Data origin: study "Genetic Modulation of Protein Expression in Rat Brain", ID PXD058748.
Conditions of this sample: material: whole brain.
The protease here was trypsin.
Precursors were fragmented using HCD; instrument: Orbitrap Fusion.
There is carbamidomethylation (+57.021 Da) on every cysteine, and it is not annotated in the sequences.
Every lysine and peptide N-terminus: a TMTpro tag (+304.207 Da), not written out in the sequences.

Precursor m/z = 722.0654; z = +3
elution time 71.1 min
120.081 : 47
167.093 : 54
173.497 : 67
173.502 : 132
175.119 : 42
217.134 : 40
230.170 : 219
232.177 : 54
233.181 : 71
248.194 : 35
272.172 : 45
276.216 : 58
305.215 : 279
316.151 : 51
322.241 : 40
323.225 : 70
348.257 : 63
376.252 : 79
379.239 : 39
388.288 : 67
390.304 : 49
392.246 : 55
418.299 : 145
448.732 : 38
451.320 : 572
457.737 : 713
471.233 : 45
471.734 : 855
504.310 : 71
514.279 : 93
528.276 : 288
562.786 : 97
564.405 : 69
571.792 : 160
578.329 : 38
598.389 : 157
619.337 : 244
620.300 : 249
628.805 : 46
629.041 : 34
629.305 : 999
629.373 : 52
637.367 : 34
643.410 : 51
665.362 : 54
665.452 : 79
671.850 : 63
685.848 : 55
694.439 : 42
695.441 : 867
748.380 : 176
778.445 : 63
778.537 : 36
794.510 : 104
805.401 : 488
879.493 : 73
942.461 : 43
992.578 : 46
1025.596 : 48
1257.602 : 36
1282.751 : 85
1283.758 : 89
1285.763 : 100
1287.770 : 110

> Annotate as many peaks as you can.
120.081	imm. F
305.215	intact tag
316.151	internal-LSD
348.257	a1
376.252	b1
451.320	y1
471.734	b6 2+
504.310	b2
528.276	b7 2+
562.786	b8-H2O 2+
571.792	b8 2+
598.389	y2
619.337	b3
620.300	b9-H2O 2+
629.305	b9 2+
685.848	b10 2+
695.441	y3
748.380	b4
794.510	y4
805.401	b5
942.461	b6
1257.602	b9

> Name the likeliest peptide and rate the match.
AQDEGHLSDIVPFK
Est. probability: 0.99

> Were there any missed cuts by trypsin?
None.